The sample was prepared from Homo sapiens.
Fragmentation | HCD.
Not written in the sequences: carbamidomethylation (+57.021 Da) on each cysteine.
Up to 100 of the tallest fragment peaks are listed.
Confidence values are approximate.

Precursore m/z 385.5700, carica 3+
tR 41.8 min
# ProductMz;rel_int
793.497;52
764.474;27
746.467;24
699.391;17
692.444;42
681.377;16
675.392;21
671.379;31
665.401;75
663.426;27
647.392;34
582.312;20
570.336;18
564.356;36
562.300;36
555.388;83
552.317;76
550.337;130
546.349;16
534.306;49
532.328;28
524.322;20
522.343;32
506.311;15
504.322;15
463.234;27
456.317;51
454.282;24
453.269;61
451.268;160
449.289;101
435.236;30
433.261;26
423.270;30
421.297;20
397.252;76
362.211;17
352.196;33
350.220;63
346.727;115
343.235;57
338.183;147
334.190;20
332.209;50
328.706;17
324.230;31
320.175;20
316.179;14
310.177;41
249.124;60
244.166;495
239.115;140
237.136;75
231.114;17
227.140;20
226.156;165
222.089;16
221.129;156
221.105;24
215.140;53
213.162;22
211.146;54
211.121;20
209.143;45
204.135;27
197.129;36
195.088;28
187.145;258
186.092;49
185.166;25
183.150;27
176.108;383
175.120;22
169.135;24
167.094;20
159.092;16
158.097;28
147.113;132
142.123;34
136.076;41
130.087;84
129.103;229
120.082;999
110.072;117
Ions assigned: y1 +K 147.11; y2 +P 244.17; y3 +V 343.24; y4 +I 456.32; y5 +V 555.39; y6 +H 692.44; y6++ 346.73; y7 +T 793.50; y7++ 397.25; y9++ +TI 504.32; b2 +FT 249.12; b3 +I 362.21; b6 +THV 699.39; y1-H2O 129.10; y1-NH3 130.09; y2-H2O 226.16; y2-NH3 227.14; b2-H2O 231.11; b6-H2O 681.38; a2 221.13; internal VP-CO 169.14; internal VI-CO 185.17; internal TI-CO 187.15; internal VP 197.13; internal TH-CO 211.12; internal VI 213.16; internal TI 215.14; internal TH-H2O 221.11; internal HV 237.14; internal TH 239.12; internal THV-H2O 320.18; internal ITH-H2O 334.19; internal THV 338.18; internal HVI 350.22; internal ITH 352.20; internal HVIV 449.29; internal ITHV 451.27; H immonium 110.07; F immonium 120.08
Likeliest peptide: FTITHVIVPK
How sure: firm, 99%
Mods: none
Molecular formula: C56H91N13O13
Theoretical neutral mass: 1153.6859 Da
Mass error: +1.9 ppm
Share of listed intensity explained: 69%
Cleavages seen: 9 of 9
Protein match: AMSH-like protease (STAMBPL1, Q96FJ0)
Residues: 306-315